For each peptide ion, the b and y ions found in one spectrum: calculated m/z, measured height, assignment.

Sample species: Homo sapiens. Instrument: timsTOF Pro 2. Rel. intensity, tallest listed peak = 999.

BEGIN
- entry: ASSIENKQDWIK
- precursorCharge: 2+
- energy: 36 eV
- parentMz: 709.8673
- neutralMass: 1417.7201
> 246.108 306 [b3]
> 260.197 280 [y2]
> 359.193 320 [b4]
> 446.276 546 [y3]
> 488.235 679 [b5]
> 561.303 173 [y4]
> 602.278 426 [b6]
> 689.362 146 [y5]
> 730.373 480 [b7]
> 817.457 160 [y6]
> 858.432 386 [b8]
> 931.500 999 [y7]
> 973.458 799 [b9]
> 1060.542 506 [y8]
> 1159.538 160 [b10]
> 1173.626 786 [y9]
> 1260.658 133 [y10]
> 1272.622 133 [b11]
END

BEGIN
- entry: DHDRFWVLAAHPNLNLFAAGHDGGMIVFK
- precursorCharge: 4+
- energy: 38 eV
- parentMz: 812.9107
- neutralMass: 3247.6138
> 147.113 349 [y1]
> 294.181 476 [y2]
> 368.120 279 [b3]
> 429.188 999 [b6++]
> 478.722 453 [b7++]
> 502.255 511 [y9++]
> 530.766 511 [y10++]
> 535.264 639 [b8++]
> 566.284 871 [y11++]
> 570.783 732 [b9++]
> 606.301 674 [b10++]
> 637.374 500 [y5]
> 671.290 859 [b5]
> 674.831 314 [b11++]
> 675.337 441 [y13++]
> 751.417 500 [y7]
> 845.443 534 [y16++]
> 866.444 476 [y8]
> 950.484 267 [b16++]
> 950.991 290 [y18++]
> 1059.537 267 [b18++]
> 1060.524 569 [y10]
> 1123.566 151 [b20++]
> 1211.596 325 [b10]
> 1428.693 372 [b26++]
END

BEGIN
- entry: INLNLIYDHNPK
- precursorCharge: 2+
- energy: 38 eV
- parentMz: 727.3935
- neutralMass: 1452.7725
> 228.134 848 [b2]
> 244.166 779 [y2]
> 341.218 709 [b3]
> 358.208 639 [y3]
> 455.261 999 [b4]
> 495.267 349 [y4]
> 568.345 895 [b5]
> 610.294 651 [y5]
> 681.429 128 [b6]
> 773.358 918 [y6]
> 886.442 837 [y7]
> 999.526 256 [y8]
> 1096.579 197 [b9]
> 1113.569 244 [y9]
> 1210.621 256 [b10]
> 1226.653 325 [y10]
> 1340.696 244 [y11]
END

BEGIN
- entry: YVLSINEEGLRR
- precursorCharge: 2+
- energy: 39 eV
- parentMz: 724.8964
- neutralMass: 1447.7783
> 263.139 416 [b2]
> 376.223 511 [b3]
> 463.255 262 [b4]
> 501.326 999 [y4]
> 630.368 690 [y5]
> 819.425 166 [b7]
> 873.454 262 [y7]
> 1073.570 321 [y9]
> 1186.654 119 [y10]
> 1274.674 369 [b11]
END

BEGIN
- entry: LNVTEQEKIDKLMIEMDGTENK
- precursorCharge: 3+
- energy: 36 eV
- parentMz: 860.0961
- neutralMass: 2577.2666
> 228.134 574 [b2]
> 261.156 351 [y2]
> 327.203 531 [b3]
> 390.198 106 [y3]
> 428.250 691 [b4]
> 491.246 446 [y4]
> 518.734 999 [y9++]
> 548.267 861 [y5]
> 557.293 138 [b5]
> 584.255 128 [y10++]
> 585.804 553 [b10++]
> 640.797 425 [y11++]
> 649.851 744 [b11++]
> 663.294 414 [y6]
> 704.844 393 [y12++]
> 706.393 574 [b12++]
> 771.913 276 [b13++]
> 794.335 521 [y7]
> 814.394 128 [b7]
> 828.455 149 [b14++]
> 882.947 404 [y15++]
> 892.977 712 [b15++]
> 923.378 627 [y8]
> 947.468 244 [y16++]
> 1011.498 627 [y17++]
> 1036.462 755 [y9]
> 1044.521 117 [b18++]
> 1076.019 691 [y18++]
> 1126.543 701 [y19++]
> 1159.566 808 [b20++]
> 1167.502 298 [y10]
> 1170.600 372 [b10]
> 1176.077 404 [y20++]
> 1216.588 659 [b21++]
> 1280.586 404 [y11]
> 1298.695 117 [b11]
> 1411.779 234 [b12]
END

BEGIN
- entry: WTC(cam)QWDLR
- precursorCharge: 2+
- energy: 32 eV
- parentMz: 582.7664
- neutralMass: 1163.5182
> 288.134 232 [b2]
> 288.203 999 [y2]
> 403.230 656 [y3]
> 448.165 232 [b3]
> 589.309 676 [y4]
> 717.368 363 [y5]
> 877.398 494 [y6]
> 978.446 868 [y7]
END

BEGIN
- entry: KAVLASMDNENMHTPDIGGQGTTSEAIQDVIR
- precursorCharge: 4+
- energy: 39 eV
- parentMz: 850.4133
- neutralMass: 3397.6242
> 288.203 311 [y2]
> 299.208 265 [b3]
> 372.224 397 [y6++]
> 387.271 688 [y3]
> 412.292 185 [b4]
> 483.329 212 [b5]
> 502.298 232 [y4]
> 515.780 271 [y9++]
> 530.261 318 [b10++]
> 566.304 304 [y10++]
> 570.361 139 [b6]
> 616.828 159 [y11++]
> 630.357 999 [y5]
> 645.338 79 [y12++]
> 701.401 404 [b7]
> 743.441 734 [y6]
> 771.856 331 [b14++]
> 814.478 622 [y7]
> 816.428 324 [b8]
> 822.931 192 [y16++]
> 877.895 199 [b16++]
> 934.438 251 [b17++]
> 943.521 152 [y8]
> 962.948 79 [b18++]
> 991.459 165 [b19++]
> 1030.553 800 [y9]
> 1055.488 390 [b20++]
> 1083.999 251 [b21++]
> 1131.600 179 [y10]
> 1134.523 192 [b22++]
> 1170.566 146 [y22++]
> 1173.557 304 [b11]
> 1228.563 165 [b24++]
> 1289.670 79 [y12]
> 1293.084 66 [b25++]
> 1304.597 66 [b12]
> 1328.603 192 [b26++]
> 1417.728 212 [y13]
> 1449.174 397 [b28++]
> 1542.704 258 [b14]
END

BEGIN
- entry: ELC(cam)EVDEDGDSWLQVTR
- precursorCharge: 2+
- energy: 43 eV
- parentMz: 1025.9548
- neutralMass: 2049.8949
> 375.235 300 [y3]
> 503.294 345 [y4]
> 532.207 445 [b4]
> 616.378 272 [y5]
> 631.276 999 [b5]
> 802.457 100 [y6]
> 889.489 118 [y7]
> 990.372 218 [b8]
> 1061.537 472 [y9]
> 1420.634 200 [y12]
> 1519.702 100 [y13]
END

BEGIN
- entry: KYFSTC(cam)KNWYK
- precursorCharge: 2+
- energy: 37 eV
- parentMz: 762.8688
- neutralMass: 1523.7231
> 292.166 330 [b2]
> 310.176 999 [y2]
> 496.255 471 [y3]
> 526.266 330 [b4]
> 627.314 867 [b5]
> 1029.482 226 [b8]
> 1215.562 396 [b9]
> 1378.625 245 [b10]
END

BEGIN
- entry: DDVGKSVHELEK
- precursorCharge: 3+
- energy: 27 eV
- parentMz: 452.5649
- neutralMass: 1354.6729
> 276.155 149 [y2]
> 377.708 373 [y6++]
> 389.239 343 [y3]
> 484.228 626 [b9++]
> 513.783 179 [y9++]
> 518.282 149 [y4]
> 563.317 656 [y10++]
> 602.278 999 [b6]
> 655.341 611 [y5]
> 754.409 358 [y6]
> 838.405 984 [b8]
> 841.441 477 [y7]
> 967.448 611 [b9]
> 1080.532 164 [b10]
END

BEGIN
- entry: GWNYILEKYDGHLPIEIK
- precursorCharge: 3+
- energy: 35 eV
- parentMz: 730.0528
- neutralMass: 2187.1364
> 244.108 580 [b2]
> 260.197 397 [y2]
> 300.192 206 [y5++]
> 358.151 918 [b3]
> 389.239 463 [y3]
> 425.263 793 [y7++]
> 453.774 448 [y8++]
> 502.764 220 [b8++]
> 511.287 169 [y9++]
> 521.214 419 [b4]
> 592.819 198 [y10++]
> 599.376 999 [y5]
> 656.867 698 [y11++]
> 712.460 338 [y6]
> 721.388 323 [y12++]
> 738.849 345 [b12++]
> 747.382 154 [b6]
> 777.930 521 [y13++]
> 834.472 426 [y14++]
> 843.917 147 [b14++]
> 849.519 668 [y7]
> 876.425 184 [b7]
> 906.541 169 [y8]
> 916.004 470 [y15++]
> 964.981 184 [b16++]
> 973.025 81 [y16++]
> 1021.568 309 [y9]
> 1184.631 397 [y10]
> 1282.610 198 [b10]
> 1312.726 88 [y11]
> 1339.632 88 [b11]
> 1476.691 176 [b12]
> 1667.937 272 [y14]
END